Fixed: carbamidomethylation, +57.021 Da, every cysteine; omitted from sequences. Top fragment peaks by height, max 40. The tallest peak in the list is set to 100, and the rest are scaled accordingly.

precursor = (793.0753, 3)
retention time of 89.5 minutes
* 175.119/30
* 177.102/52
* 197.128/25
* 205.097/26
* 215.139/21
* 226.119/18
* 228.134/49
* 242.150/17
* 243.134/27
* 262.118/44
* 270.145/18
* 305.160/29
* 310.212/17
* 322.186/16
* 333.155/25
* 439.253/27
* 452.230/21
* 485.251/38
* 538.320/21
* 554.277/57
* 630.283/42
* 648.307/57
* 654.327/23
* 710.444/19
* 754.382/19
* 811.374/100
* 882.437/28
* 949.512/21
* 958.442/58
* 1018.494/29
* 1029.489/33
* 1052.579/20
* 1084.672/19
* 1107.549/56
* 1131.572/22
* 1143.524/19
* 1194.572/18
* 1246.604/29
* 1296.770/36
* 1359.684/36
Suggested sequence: ELIQLLLNDMSPQEVCAYIK
How sure: probable
Mass error: -1.2 ppm
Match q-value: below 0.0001
Taxon: Nasonia vitripennis
Observed mass: 2376.204 Da
Peak annotations:
215.139,a2
243.134,b2
554.277,y9²⁺
654.327,y5
710.444,b6
882.437,y7
1107.549,y9
1194.572,y10
Another precursor seems to contribute: GFGAFPVLEVLDLTYNNLHEK/3 at m/z 792.75, with b2 205.097, b3 262.118, b4 333.155, y6 754.382, y8 1018.494, y9 1131.572, y10 1246.604, y11 1359.684

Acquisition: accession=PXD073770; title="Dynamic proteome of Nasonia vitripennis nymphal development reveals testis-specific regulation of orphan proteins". organism=Nasonia vitripennis. Proteolysis was carried out with trypsin. Measurements were performed with Q Exactive HF as the instrument.